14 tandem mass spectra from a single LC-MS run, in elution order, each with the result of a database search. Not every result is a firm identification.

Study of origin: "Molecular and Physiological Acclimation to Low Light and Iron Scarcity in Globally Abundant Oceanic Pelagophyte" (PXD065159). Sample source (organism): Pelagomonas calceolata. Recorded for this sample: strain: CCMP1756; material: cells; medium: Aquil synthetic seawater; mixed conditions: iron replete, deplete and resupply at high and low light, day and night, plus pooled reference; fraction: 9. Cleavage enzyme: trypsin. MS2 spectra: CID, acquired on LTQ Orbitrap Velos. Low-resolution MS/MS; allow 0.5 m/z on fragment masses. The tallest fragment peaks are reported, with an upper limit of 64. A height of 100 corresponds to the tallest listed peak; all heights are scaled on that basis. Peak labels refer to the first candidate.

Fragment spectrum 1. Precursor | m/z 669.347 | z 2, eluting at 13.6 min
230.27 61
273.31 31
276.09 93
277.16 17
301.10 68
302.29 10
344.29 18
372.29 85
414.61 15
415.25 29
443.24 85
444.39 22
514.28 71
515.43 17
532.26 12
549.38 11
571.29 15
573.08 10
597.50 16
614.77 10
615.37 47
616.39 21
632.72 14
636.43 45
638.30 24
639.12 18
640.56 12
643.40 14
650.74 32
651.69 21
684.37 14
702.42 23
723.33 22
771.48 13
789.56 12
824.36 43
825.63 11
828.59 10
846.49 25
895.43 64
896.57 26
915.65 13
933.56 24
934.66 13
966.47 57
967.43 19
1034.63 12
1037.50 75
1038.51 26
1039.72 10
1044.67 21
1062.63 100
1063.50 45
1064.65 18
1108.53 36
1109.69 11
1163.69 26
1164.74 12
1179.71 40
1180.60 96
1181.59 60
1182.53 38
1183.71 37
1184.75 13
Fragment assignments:
* 276.09 = y(2)
* 549.38 = y(5)
* 636.43 = y(6)
* 723.33 = y(7)
* 824.36 = y(8)
* 895.43 = y(9)
* 966.47 = y(10)
* 1037.50 = y(11)
* 301.10 = b(1)
* 372.29 = b(2)
* 443.24 = b(3)
* 514.28 = b(4)
* 615.37 = b(5)
* 702.42 = b(6)
* 789.56 = b(7)
* 846.49 = b(8)
* 933.56 = b(9)
* 1062.63 = b(10)
* 1163.69 = b(11)
* 532.26 = y(5)-NH3
* 597.50 = b(5)-H2O
* 684.37 = b(6)-H2O
* 771.48 = b(7)-H2O
* 828.59 = b(8)-H2O
* 1044.67 = b(10)-H2O
* 273.31 = a(1)
* 344.29 = a(2)
* 415.25 = a(3)
* 444.39 = b(3) isotope
* 515.43 = b(4) isotope
* 616.39 = b(5) isotope
* 896.57 = y(9) isotope
* 934.66 = b(9) isotope
* 967.43 = y(10) isotope
* 1038.51 = y(11) isotope
* 1063.50 = b(10) isotope
* 1164.74 = b(11) isotope
Top candidate: (tmt)-AAAATSSGSETR, almost certain
Mods: a TMT 6/10/11-plex tag on the N-terminus; Cleavages seen: 11 of 11; Species: Pelagomonas calceolata; Neutral mass: 1336.679 Da

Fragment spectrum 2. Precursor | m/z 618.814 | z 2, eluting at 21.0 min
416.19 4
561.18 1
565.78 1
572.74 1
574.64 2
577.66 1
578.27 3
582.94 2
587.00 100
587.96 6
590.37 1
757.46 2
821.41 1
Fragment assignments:
* 416.19 = b(2)
Top candidate: (tmt)-ADASGVNM(ox)AR, about even
Neutral mass: 1235.613 Da

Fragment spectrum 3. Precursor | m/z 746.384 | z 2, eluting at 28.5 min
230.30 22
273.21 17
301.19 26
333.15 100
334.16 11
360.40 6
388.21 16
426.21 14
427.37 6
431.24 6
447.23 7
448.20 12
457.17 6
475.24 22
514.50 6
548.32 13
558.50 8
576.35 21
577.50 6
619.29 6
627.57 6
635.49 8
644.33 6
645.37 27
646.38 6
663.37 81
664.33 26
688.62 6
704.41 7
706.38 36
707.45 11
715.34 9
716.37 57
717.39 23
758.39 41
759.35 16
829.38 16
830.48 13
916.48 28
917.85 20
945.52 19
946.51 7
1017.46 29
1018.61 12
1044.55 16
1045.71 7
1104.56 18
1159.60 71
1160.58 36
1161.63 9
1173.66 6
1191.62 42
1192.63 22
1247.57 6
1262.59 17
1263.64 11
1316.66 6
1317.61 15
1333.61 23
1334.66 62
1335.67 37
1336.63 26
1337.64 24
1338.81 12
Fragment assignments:
* 333.15 = y(3)
* 448.20 = y(4)
* 758.39 = y(7)
* 829.38 = y(8)
* 916.48 = y(9)
* 1017.46 = y(10)
* 1104.56 = y(11)
* 1191.62 = y(12)
* 301.19 = b(1)
* 388.21 = b(2)
* 475.24 = b(3)
* 576.35 = b(4)
* 663.37 = b(5)
* 945.52 = b(8)
* 1044.55 = b(9)
* 1159.60 = b(10)
* 1317.61 = b(12)
* 431.24 = y(4)-NH3
* 644.33 = y(6)-NH3
* 1173.66 = y(12)-H2O
* 457.17 = b(3)-H2O
* 558.50 = b(4)-H2O
* 645.37 = b(5)-H2O
* 716.37 = b(6)-H2O
* 273.21 = a(1)
* 360.40 = a(2)
* 447.23 = a(3)
* 548.32 = a(4)
* 577.50 = b(4) isotope
* 664.33 = b(5) isotope
* 717.39 = b(6)-H2O isotope
* 759.35 = y(7) isotope
* 946.51 = b(8) isotope
* 1018.61 = y(10) isotope
* 1045.71 = b(9) isotope
* 1160.58 = b(10) isotope
* 1192.63 = y(12) isotope
Top candidate: (tmt)-ASSTSAPNVDSAR, almost certain
Mods: a TMT 6/10/11-plex tag on the N-terminus; Cleavages seen: 10 of 12; Species: Pelagomonas calceolata; Neutral mass: 1490.753 Da

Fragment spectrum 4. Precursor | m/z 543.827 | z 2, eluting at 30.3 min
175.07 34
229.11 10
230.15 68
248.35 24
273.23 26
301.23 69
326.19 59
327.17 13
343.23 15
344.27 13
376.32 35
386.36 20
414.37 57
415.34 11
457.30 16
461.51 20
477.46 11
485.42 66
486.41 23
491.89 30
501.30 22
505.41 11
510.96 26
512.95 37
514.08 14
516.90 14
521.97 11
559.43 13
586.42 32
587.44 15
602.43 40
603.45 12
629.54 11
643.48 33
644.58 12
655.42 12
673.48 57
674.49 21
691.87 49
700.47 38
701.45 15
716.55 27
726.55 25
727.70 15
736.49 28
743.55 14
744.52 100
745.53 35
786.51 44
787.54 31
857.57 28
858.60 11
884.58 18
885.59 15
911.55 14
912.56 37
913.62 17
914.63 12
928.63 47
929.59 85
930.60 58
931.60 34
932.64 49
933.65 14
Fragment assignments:
* 175.07 = y(1)
* 343.23 = y(3)
* 501.30 = y(5)
* 602.43 = y(6)
* 673.48 = y(7)
* 786.51 = y(8)
* 301.23 = b(1)
* 414.37 = b(2)
* 485.42 = b(3)
* 586.42 = b(4)
* 643.48 = b(5)
* 744.52 = b(6)
* 912.56 = b(8)
* 655.42 = y(7)-H2O
* 726.55 = b(6)-H2O
* 273.23 = a(1)
* 386.36 = a(2)
* 716.55 = a(6)
* 884.58 = a(8)
* 415.34 = b(2) isotope
* 486.41 = b(3) isotope
* 587.44 = b(4) isotope
* 603.45 = y(6) isotope
* 644.58 = b(5) isotope
* 674.49 = y(7) isotope
* 727.70 = b(6)-H2O isotope
* 745.53 = b(6) isotope
* 913.62 = b(8) isotope
Top candidate: (tmt)-ALATGTPAR, almost certain
Mods: a TMT 6/10/11-plex tag on the N-terminus; Cleavages seen: 7 of 8; Neutral mass: 1085.639 Da

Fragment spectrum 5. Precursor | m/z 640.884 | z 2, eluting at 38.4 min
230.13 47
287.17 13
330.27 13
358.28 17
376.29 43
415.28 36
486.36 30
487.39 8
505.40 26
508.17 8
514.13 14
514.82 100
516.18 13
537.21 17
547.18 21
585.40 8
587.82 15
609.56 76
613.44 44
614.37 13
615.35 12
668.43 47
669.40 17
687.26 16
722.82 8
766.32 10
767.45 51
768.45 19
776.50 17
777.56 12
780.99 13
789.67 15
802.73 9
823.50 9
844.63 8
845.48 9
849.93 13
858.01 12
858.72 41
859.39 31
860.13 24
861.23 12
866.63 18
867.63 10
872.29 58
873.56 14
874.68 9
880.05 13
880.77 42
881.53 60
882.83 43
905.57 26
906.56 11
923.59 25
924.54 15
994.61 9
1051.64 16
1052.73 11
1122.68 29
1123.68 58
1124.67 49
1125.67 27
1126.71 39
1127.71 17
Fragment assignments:
* 376.29 = y(1)
* 505.40 = y(2)
* 668.43 = y(3)
* 767.45 = y(4)
* 866.63 = y(5)
* 923.59 = y(6)
* 994.61 = y(7)
* 287.17 = b(1)
* 358.28 = b(2)
* 415.28 = b(3)
* 613.44 = b(5)
* 776.50 = b(6)
* 905.57 = b(7)
* 330.27 = a(2)
* 585.40 = a(5)
* 614.37 = b(5) isotope
* 669.40 = y(3) isotope
* 768.45 = y(4) isotope
* 867.63 = y(5) isotope
* 924.54 = y(6) isotope
Top candidate: (tmt)-GAGVVYEK(tmt), almost certain
Mods: a TMT 6/10/11-plex tag on the N-terminus and a TMT 6/10/11-plex tag on K8; Cleavages seen: 7 of 7; Neutral mass: 1279.753 Da

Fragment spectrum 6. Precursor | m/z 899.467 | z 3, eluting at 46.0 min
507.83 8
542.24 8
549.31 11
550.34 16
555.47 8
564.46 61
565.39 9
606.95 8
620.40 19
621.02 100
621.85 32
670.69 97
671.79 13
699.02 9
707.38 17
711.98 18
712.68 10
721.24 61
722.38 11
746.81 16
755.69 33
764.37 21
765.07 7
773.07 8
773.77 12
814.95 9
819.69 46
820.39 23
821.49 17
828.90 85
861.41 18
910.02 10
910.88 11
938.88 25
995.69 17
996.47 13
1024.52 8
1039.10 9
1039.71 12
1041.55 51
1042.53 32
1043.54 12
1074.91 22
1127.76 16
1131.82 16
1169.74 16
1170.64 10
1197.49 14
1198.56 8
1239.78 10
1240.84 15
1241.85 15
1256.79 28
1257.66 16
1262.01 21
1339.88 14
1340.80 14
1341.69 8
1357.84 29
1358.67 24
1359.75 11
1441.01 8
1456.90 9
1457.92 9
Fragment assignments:
* 549.31 = y(4)
* 620.40 = y(5)
* 707.38 = y(6)
* 821.49 = y(7)
* 1041.55 = y(9)
* 1169.74 = y(10)
* 1256.79 = y(11)
* 1456.90 = y(13)
* 507.83 = b(7)(2+)
* 1127.76 = b(8)
* 564.46 = b(8)(2+)
* 1240.84 = b(9)
* 621.02 = b(9)(2+)
* 1339.88 = b(10)
* 670.69 = b(10)(2+)
* 1441.01 = b(11)
* 721.24 = b(11)(2+)
* 828.90 = b(13)(2+)
* 910.02 = b(14)(2+)
* 938.88 = b(15)(2+)
* 995.69 = b(16)(2+)
* 1039.10 = b(17)(2+)
* 1074.91 = b(18)(2+)
* 1131.82 = b(19)(2+)
* 1197.49 = b(20)(2+)
* 1262.01 = b(21)(2+)
* 861.41 = y(8)-NH3
* 1024.52 = y(9)-NH3
* 755.69 = b(12)-H2O(2+)
* 819.69 = b(13)-H2O(2+)
* 1042.53 = y(9) isotope
* 1170.64 = y(10) isotope
* 1241.85 = b(9) isotope
* 1257.66 = y(11) isotope
* 1340.80 = b(10) isotope
* 1457.92 = y(13) isotope
Top candidate: (tmt)-RVETTPTIIVTSQYGNSANMER, almost certain
Mods: a TMT 6/10/11-plex tag on the N-terminus; Cleavages seen: 15 of 21; Species: Pelagomonas calceolata; Neutral mass: 2695.379 Da

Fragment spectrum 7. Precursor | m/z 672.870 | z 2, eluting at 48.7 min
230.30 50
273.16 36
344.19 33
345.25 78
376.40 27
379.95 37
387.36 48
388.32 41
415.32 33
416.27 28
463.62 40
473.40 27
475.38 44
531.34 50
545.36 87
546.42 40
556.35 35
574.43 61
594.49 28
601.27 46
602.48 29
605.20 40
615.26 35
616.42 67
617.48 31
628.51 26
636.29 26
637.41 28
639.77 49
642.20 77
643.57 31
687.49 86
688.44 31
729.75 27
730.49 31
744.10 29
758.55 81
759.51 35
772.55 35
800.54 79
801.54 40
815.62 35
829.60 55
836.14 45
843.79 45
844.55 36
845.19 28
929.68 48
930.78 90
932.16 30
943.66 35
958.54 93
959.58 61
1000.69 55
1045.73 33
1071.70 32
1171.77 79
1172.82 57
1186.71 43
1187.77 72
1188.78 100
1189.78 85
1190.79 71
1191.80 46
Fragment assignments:
* 387.36 = y(3)
* 800.54 = y(8)
* 929.68 = y(9)
* 1000.69 = y(10)
* 345.25 = b(1)
* 545.36 = b(3)
* 616.42 = b(4)
* 687.49 = b(5)
* 758.55 = b(6)
* 829.60 = b(7)
* 958.54 = b(8)
* 1071.70 = b(9)
* 546.42 = b(3) isotope
* 617.48 = b(4) isotope
* 688.44 = b(5) isotope
* 759.51 = b(6) isotope
* 801.54 = y(8) isotope
* 959.58 = b(8) isotope
Top candidate: (tmt)-DAEAAAAELVR, almost certain
Mods: a TMT 6/10/11-plex tag on the N-terminus; Cleavages seen: 9 of 10; Species: Pelagomonas calceolata; Neutral mass: 1343.725 Da

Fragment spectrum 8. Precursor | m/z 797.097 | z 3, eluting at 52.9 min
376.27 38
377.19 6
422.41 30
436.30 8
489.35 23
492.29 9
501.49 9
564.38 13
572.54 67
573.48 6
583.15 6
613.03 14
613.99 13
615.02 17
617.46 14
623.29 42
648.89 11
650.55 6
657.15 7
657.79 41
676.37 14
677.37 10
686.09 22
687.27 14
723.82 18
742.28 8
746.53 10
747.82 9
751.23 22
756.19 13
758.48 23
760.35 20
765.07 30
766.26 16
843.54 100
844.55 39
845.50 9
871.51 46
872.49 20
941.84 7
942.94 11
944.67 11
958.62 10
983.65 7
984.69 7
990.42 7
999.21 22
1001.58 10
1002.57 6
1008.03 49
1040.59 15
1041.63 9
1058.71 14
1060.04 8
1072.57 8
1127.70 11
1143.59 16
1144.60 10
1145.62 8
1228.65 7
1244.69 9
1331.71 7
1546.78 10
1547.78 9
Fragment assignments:
* 376.27 = y(1)
* 489.35 = y(2)
* 617.46 = y(3)
* 746.53 = y(4)
* 843.54 = y(5)
* 422.41 = y(5)(2+)
* 944.67 = y(6)
* 1001.58 = y(7)
* 501.49 = y(7)(2+)
* 1058.71 = y(8)
* 760.35 = y(13)(2+)
* 758.48 = b(5)
* 871.51 = b(6)
* 436.30 = b(6)(2+)
* 958.62 = b(7)
* 1072.57 = b(8)
* 1143.59 = b(9)
* 572.54 = b(9)(2+)
* 1244.69 = b(10)
* 623.29 = b(10)(2+)
* 1331.71 = b(11)
* 723.82 = b(13)(2+)
* 1546.78 = b(14)
* 983.65 = y(7)-H2O
* 1040.59 = y(8)-H2O
* 1228.65 = y(10)-H2O
* 615.02 = y(10)-H2O(2+)
* 650.55 = y(11)-H2O(2+)
* 657.79 = b(11)-H2O(2+)
* 765.07 = b(14)-H2O(2+)
* 941.84 = b(17)-H2O(2+)
* 377.19 = y(1) isotope
* 844.55 = y(5) isotope
* 872.49 = b(6) isotope
* 1002.57 = y(7) isotope
* 1041.63 = y(8)-H2O isotope
* 1144.60 = b(9) isotope
* 1547.78 = b(14) isotope
Top candidate: (tmt)-EAAWAISNATSGGTPEQIK(tmt), almost certain
Mods: a TMT 6/10/11-plex tag on the N-terminus and a TMT 6/10/11-plex tag on K19; Cleavages seen: 14 of 18; Neutral mass: 2388.269 Da

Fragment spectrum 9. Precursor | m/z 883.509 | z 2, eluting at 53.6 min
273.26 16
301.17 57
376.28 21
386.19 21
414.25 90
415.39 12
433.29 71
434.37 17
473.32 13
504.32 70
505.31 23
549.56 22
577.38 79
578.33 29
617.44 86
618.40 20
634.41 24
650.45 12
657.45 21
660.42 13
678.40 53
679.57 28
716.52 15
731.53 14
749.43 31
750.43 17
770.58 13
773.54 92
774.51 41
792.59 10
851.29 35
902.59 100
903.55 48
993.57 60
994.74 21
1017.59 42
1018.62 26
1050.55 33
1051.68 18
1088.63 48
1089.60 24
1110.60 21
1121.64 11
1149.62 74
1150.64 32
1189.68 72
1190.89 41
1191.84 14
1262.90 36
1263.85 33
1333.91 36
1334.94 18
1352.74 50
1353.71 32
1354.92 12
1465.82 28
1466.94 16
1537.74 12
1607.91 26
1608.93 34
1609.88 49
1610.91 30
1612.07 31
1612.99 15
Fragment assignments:
* 376.28 = y(1)
* 433.29 = y(2)
* 504.32 = y(3)
* 617.44 = y(4)
* 716.52 = y(5)
* 773.54 = y(6)
* 902.59 = y(7)
* 1017.59 = y(8)
* 1088.63 = y(9)
* 1189.68 = y(10)
* 1352.74 = y(11)
* 1465.82 = y(12)
* 301.17 = b(1)
* 414.25 = b(2)
* 577.38 = b(3)
* 678.40 = b(4)
* 749.43 = b(5)
* 993.57 = b(7)
* 1050.55 = b(8)
* 1149.62 = b(9)
* 660.42 = b(4)-H2O
* 731.53 = b(5)-H2O
* 273.26 = a(1)
* 386.19 = a(2)
* 650.45 = a(4)
* 1121.64 = a(9)
* 415.39 = b(2) isotope
* 434.37 = y(2) isotope
* 505.31 = y(3) isotope
* 578.33 = b(3) isotope
* 618.40 = y(4) isotope
* 679.57 = b(4) isotope
* 750.43 = b(5) isotope
* 774.51 = y(6) isotope
* 903.55 = y(7) isotope
* 994.74 = b(7) isotope
* 1018.62 = y(8) isotope
* 1051.68 = b(8) isotope
* 1089.60 = y(9) isotope
* 1150.64 = b(9) isotope
* 1353.71 = y(11) isotope
* 1466.94 = y(12) isotope
Top candidate: (tmt)-ALYTADEGVLAGK(tmt), almost certain
Mods: a TMT 6/10/11-plex tag on the N-terminus and a TMT 6/10/11-plex tag on K13; Cleavages seen: 12 of 12; Species: Pelagomonas calceolata; Neutral mass: 1765.003 Da

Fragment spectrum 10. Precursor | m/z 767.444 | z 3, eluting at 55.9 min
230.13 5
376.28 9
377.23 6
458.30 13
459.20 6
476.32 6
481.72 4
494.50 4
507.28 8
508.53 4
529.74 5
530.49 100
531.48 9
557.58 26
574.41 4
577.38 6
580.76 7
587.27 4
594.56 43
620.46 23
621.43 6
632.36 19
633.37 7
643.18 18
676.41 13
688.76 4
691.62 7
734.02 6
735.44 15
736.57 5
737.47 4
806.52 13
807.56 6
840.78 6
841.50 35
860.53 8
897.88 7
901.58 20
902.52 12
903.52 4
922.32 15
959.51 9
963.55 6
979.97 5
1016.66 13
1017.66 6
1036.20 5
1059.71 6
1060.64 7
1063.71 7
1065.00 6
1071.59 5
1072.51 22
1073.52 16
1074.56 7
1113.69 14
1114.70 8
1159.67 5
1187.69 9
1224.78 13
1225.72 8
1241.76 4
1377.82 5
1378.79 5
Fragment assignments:
* 376.28 = y(1)
* 507.28 = y(2)
* 620.46 = y(3)
* 735.44 = y(4)
* 806.52 = y(5)
* 1016.66 = y(7)
* 1113.69 = y(8)
* 557.58 = y(8)(2+)
* 1241.76 = y(9)
* 922.32 = y(12)(2+)
* 458.30 = b(2)
* 587.27 = b(3)
* 1059.71 = b(5)
* 530.49 = b(5)(2+)
* 1187.69 = b(6)
* 594.56 = b(6)(2+)
* 643.18 = b(7)(2+)
* 691.62 = b(8)(2+)
* 901.58 = y(6)-H2O
* 1224.78 = y(9)-NH3
* 1159.67 = a(6)
* 736.57 = y(4) isotope
* 807.56 = y(5) isotope
* 1017.66 = y(7) isotope
* 1114.70 = y(8) isotope
* 1225.72 = y(9)-NH3 isotope
Top candidate: (tmt)-LDEK(tmt)DQPPIADLMK(tmt), almost certain
Mods: a TMT 6/10/11-plex tag on the N-terminus, a TMT 6/10/11-plex tag on K4 and a TMT 6/10/11-plex tag on K14; Cleavages seen: 11 of 13; Species: Pelagomonas calceolata; Neutral mass: 2299.310 Da

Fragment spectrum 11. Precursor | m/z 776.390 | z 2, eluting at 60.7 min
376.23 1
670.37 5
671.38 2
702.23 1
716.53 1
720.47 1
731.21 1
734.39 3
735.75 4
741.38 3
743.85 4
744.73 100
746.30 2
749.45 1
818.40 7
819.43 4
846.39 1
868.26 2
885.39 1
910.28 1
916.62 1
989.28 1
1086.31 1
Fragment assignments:
* 818.40 = y(6)
* 734.39 = b(4)
* 819.43 = y(6) isotope
Top candidate: (tmt)-EM(ox)IDFVSFYR, about even
Neutral mass: 1550.765 Da

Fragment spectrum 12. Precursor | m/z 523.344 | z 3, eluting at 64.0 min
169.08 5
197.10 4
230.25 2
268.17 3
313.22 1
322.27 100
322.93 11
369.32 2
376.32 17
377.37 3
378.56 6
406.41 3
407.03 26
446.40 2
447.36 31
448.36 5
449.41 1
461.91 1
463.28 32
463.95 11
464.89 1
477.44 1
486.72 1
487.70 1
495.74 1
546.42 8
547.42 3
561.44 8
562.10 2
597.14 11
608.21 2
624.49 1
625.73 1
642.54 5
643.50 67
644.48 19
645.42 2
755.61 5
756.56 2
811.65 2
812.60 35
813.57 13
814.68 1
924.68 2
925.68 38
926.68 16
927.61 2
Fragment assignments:
* 376.32 = y(1)
* 447.36 = y(2)
* 546.42 = y(3)
* 643.50 = y(4)
* 322.27 = y(4)(2+)
* 463.95 = y(7)(2+)
* 642.54 = b(4)
* 755.61 = b(5)
* 812.60 = b(6)
* 407.03 = b(6)(2+)
* 925.68 = b(7)
* 463.28 = b(7)(2+)
* 561.44 = b(9)(2+)
* 597.14 = b(10)(2+)
* 377.37 = y(1) isotope
* 448.36 = y(2) isotope
* 547.42 = y(3) isotope
* 644.48 = y(4) isotope
Top candidate: (tmt)-VAELIGLPVAK(tmt), almost certain
Mods: a TMT 6/10/11-plex tag on the N-terminus and a TMT 6/10/11-plex tag on K11; Cleavages seen: 7 of 10; Species: Pelagomonas calceolata; Neutral mass: 1567.010 Da

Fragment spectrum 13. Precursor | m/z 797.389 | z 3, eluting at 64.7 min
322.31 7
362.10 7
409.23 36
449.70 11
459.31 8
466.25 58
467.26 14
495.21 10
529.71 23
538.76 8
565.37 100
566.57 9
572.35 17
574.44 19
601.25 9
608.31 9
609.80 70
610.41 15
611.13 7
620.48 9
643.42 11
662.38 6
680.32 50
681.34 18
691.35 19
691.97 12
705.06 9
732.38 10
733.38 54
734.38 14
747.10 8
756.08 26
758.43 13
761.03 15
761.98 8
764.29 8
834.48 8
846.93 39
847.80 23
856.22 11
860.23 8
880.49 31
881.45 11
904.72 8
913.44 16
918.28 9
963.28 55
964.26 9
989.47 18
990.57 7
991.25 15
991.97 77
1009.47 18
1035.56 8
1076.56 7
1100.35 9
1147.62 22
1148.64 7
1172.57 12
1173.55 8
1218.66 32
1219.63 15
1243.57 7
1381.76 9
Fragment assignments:
* 409.23 = y(3)
* 466.25 = y(4)
* 565.37 = y(5)
* 680.32 = y(6)
* 880.49 = y(8)
* 1009.47 = y(9)
* 1172.57 = y(10)
* 1243.57 = y(11)
* 459.31 = b(2)
* 572.35 = b(3)
* 643.42 = b(4)
* 758.43 = b(5)
* 989.47 = b(7)
* 495.21 = b(7)(2+)
* 1076.56 = b(8)
* 538.76 = b(8)(2+)
* 1147.62 = b(9)
* 574.44 = b(9)(2+)
* 1218.66 = b(10)
* 609.80 = b(10)(2+)
* 1381.76 = b(11)
* 691.35 = b(11)(2+)
* 756.08 = b(12)(2+)
* 856.22 = b(14)(2+)
* 913.44 = b(15)(2+)
* 963.28 = b(16)(2+)
* 991.97 = b(17)(2+)
* 662.38 = y(6)-H2O
* 747.10 = b(12)-H2O(2+)
* 846.93 = b(14)-H2O(2+)
* 467.26 = y(4) isotope
* 566.57 = y(5) isotope
* 681.34 = y(6) isotope
* 881.45 = y(8) isotope
* 990.57 = b(7) isotope
* 1148.64 = b(9) isotope
* 1173.55 = y(10) isotope
* 1219.63 = b(10) isotope
Top candidate: (tmt)-QTIADC(cam)ASAAYESLDVGSFR, almost certain
Mods: a TMT 6/10/11-plex tag on the N-terminus and carbamidomethylation on C6; Cleavages seen: 14 of 19; Species: Pelagomonas calceolata; Neutral mass: 2389.145 Da

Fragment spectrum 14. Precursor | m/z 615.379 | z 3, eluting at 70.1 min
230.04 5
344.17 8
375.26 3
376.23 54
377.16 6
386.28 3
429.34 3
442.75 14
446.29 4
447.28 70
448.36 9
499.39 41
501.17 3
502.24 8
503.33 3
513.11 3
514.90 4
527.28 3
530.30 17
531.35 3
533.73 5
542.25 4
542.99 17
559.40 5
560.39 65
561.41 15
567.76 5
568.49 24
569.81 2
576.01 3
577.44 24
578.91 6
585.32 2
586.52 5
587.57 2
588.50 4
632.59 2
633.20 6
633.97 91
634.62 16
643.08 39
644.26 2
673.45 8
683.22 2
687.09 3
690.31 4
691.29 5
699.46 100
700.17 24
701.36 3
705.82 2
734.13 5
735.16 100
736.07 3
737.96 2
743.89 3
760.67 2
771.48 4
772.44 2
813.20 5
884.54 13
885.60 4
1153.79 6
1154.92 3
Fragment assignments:
* 376.23 = y(1)
* 447.28 = y(2)
* 560.39 = y(3)
* 673.45 = y(4)
* 585.32 = b(4)
* 771.48 = b(6)
* 884.54 = b(7)
* 442.75 = b(7)(2+)
* 499.39 = b(8)(2+)
* 542.99 = b(9)(2+)
* 643.08 = b(11)(2+)
* 699.46 = b(12)(2+)
* 735.16 = b(13)(2+)
* 577.44 = b(10)-H2O(2+)
* 633.97 = b(11)-H2O(2+)
* 386.28 = a(2)
* 377.16 = y(1) isotope
* 448.36 = y(2) isotope
* 561.41 = y(3) isotope
* 885.60 = b(7) isotope
Top candidate: (tmt)-LAGNDAILSSILAK(tmt), almost certain
Mods: a TMT 6/10/11-plex tag on the N-terminus and a TMT 6/10/11-plex tag on K14; Cleavages seen: 9 of 13; Species: Pelagomonas calceolata; Neutral mass: 1843.115 Da